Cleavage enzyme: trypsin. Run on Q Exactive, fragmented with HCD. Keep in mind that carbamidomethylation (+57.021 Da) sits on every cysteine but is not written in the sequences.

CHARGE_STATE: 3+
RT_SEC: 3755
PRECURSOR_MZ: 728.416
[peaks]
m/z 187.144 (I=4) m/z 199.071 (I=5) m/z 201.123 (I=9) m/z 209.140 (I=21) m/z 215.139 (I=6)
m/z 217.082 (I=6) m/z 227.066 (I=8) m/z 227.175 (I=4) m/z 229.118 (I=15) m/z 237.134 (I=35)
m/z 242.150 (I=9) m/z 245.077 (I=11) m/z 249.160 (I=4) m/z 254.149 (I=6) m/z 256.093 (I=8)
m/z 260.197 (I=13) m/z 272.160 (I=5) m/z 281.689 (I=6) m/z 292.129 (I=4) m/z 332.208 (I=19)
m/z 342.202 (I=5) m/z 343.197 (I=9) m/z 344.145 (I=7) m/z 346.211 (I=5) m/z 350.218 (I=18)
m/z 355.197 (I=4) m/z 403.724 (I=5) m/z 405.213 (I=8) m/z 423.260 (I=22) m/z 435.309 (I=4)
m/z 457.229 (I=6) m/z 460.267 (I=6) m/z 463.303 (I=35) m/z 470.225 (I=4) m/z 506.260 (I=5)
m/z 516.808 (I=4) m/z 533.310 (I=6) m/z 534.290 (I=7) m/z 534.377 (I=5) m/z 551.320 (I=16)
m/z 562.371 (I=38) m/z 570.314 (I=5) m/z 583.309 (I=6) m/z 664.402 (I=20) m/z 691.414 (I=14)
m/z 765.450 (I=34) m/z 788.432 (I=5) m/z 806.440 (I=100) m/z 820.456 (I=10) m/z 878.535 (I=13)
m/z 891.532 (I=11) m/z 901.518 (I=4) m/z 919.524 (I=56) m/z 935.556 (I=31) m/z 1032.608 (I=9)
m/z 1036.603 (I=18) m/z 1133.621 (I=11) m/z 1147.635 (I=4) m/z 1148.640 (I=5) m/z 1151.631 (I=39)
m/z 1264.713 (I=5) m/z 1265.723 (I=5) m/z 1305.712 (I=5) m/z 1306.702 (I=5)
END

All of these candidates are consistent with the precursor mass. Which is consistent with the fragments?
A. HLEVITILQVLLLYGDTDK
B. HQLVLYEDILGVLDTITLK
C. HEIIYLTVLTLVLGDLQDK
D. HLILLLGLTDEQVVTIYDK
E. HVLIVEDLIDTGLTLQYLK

E, that is, HVLIVEDLIDTGLTLQYLK. Count the b and y ions that match: 0 for A, 1 for B, 1 for C, 0 for D and 25 for E.

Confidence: confident
Fragment matches: 806.440 is b(7), 919.524 is b(8), 1151.631 is y(10), 562.371 is b(5), 237.134 is b(2), 463.303 is b(4), 765.450 is y(6), 935.556 is y(8), 423.260 is y(3), 209.140 is a(2), 664.402 is y(5), 332.208 is b(3)-H2O, 1036.603 is y(9), 350.218 is b(3), 551.320 is y(4), 229.118 is int. VE, 691.414 is b(6), 260.197 is y(2), 878.535 is y(7), 891.532 is a(8), 1133.621 is y(10)-H2O, 245.077 is int. ED, 1032.608 is b(9), 242.150 is int. LQ, 201.123 is int. VE-CO, 343.197 is int. TLQ, 405.213 is int. LQY, 227.066 is int. ED-H2O, 534.290 is y(4)-NH3, 344.145 is int. VED, 215.139 is int. LT, 457.229 is int. IVED, 254.149 is int. TGL-H2O, 281.689 is b(5)²⁺, 217.082 is int. DT, 460.267 is b(8)²⁺, 533.310 is y(4)-H2O, 272.160 is int. TGL, 403.724 is b(7)²⁺, 506.260 is int. TLQY, 1265.723 is y(11) M+1, 788.432 is b(7)-H2O, 1148.640 is b(10) M+1, 1305.712 is b(12), 342.202 is int. IVE, 346.211 is b(6)²⁺, 1264.713 is y(11), 534.377 is a(5), 199.071 is int. DT-H2O, 187.144 is int. LT-CO, 1147.635 is b(10), 227.175 is int. LI, 435.309 is a(4), 901.518 is b(8)-H2O, 516.808 is b(9)²⁺, 292.129 is int. QY